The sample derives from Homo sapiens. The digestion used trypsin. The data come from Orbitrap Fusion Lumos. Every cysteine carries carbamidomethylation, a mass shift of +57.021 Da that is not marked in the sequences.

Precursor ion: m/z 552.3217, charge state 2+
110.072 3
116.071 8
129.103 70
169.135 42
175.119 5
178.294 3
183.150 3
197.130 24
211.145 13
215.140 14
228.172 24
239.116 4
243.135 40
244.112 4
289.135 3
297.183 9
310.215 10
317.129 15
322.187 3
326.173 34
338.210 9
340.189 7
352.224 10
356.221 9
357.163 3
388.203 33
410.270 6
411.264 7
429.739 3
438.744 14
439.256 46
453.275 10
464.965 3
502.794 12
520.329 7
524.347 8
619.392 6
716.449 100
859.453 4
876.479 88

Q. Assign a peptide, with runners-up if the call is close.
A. VKCPVFVVR, probability 99%

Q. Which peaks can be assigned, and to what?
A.
* 169.14 = int PV-CO
* 175.12 = y_1
* 197.13 = int PV
* 211.15 = b_2-NH3
* 228.17 = b_2
* 243.14 = b_4++
* 289.14 = int KC
* 357.16 = int CPV
* 388.20 = b_3
* 438.74 = y_7++
* 502.79 = y_8++
* 520.33 = y_4
* 619.39 = y_5
* 716.45 = y_6
* 859.45 = y_7-NH3
* 876.48 = y_7